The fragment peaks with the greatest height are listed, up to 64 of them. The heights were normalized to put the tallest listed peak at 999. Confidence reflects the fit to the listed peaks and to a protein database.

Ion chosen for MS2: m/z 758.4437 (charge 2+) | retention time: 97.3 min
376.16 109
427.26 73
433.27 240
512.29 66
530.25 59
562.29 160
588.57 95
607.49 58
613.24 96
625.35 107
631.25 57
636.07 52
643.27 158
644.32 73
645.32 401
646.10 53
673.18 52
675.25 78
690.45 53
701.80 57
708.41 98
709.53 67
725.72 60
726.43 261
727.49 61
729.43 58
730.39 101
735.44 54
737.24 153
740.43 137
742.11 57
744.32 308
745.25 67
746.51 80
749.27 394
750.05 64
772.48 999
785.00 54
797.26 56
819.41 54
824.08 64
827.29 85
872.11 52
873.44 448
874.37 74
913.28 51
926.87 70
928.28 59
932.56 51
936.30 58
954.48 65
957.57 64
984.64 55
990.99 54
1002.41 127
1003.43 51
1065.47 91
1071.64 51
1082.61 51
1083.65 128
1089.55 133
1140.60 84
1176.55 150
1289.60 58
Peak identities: 376.16 = y1, 427.26 = b4, 433.27 = y2, 562.29 = y3, 625.35 = b6-H2O, 643.27 = b6, 644.32 = b6 isotope, 645.32 = y10^2+, 675.25 = y4, 701.80 = y11^2+, 726.43 = b7-H2O, 727.49 = b7-H2O isotope, 744.32 = b7, 745.25 = b7 isotope, 749.27 = parent-H2O^2+, 772.48 = y5, 873.44 = y6, 874.37 = y6 isotope, 954.48 = b9, 1002.41 = y7, 1003.43 = y7 isotope, 1065.47 = b10-H2O, 1083.65 = b10, 1089.55 = y8, 1140.60 = b11, 1176.55 = y9, 1289.60 = y10
Putative peptide: LLLSSETPIEGK(+229.16), 0.99
Formula: C65[13C]4H119N14[15N]O22
Calculated mass: 1514.8759 Da
Explained intensity: 66%
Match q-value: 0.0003
Organism: Homo sapiens
Neutral mass: 1514.873 Da
Residues the ladder does not order: none

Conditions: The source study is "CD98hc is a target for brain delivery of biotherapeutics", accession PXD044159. The biological source of the sample is Homo sapiens. The digest was prepared with trypsin. Instrument: Orbitrap Fusion; fragmentation: CID. Fragment m/z values are accurate only to about 0.5.